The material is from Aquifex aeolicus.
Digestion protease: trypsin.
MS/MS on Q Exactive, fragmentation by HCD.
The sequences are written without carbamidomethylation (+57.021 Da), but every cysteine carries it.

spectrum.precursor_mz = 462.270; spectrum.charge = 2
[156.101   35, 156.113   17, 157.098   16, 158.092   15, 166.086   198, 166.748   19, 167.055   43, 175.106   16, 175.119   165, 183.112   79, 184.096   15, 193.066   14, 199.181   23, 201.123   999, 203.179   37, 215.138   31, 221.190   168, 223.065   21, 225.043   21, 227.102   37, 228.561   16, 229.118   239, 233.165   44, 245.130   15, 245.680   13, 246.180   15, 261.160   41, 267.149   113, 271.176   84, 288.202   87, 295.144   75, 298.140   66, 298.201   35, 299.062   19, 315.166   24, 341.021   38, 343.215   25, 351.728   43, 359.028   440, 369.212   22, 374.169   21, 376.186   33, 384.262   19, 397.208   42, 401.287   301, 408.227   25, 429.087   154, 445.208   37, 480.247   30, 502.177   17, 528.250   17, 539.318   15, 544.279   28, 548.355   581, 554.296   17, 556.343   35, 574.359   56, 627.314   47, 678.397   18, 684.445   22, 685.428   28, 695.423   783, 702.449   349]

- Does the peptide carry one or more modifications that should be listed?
  No reportable modification.

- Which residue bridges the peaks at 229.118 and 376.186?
  The gap equals 147.068 and corresponds to phenylalanine (F), which has a residue mass of 147.068.

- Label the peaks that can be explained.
  201.123 -> a2+, 695.423 -> y5+, 548.355 -> y4+, 401.287 -> y3+, 229.118 -> b2+, 175.119 -> y1+, 267.149 -> int(FF-CO), 288.202 -> y2+, 271.176 -> y2-NH3+, 295.144 -> int(FF), 233.165 -> int(LF-CO), 261.160 -> int(LF), 376.186 -> b3+, 408.227 -> int(LFF), 384.262 -> y3-NH3+, 678.397 -> y5-NH3+, 158.092 -> y1-NH3+

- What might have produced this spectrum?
  1. DLFFIIR, 0.99

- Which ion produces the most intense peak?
  Peak m/z 201.123 -> a2+: the first 2 residues (DL), charge 1+, minus CO.

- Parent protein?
  Cell shape-determining protein MreC (aq_847, O67014), residues 128 to 134.

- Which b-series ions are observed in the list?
  b2 and b3.

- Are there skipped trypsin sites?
  No missed sites.